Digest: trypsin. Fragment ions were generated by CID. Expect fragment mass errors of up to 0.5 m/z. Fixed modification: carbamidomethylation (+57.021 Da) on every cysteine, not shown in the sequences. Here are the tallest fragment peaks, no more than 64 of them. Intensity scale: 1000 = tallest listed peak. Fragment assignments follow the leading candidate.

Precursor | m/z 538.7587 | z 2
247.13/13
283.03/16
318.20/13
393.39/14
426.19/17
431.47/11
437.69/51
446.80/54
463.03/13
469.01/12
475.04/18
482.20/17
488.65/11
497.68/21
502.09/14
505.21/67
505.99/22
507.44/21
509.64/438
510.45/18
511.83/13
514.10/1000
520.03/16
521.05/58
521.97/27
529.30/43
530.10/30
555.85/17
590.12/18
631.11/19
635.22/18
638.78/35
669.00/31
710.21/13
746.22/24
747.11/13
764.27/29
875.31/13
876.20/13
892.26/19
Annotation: 764.27: y(6)+, 446.80: y(7)++ +Q, 746.22: y(6)-H2O+, 437.69: y(7)-H2O++, 747.11: y(6)-H2O+ M+1
Candidate: LAQEEETEK
Estimated probability: 90%
Modified residues: none; Chemical formula: C44H73N11O20; Monoisotopic mass: 1075.5033 Da; Mass error: -0.5 ppm; Explained intensity: 7%; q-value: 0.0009; Measured neutral mass: 1075.503 Da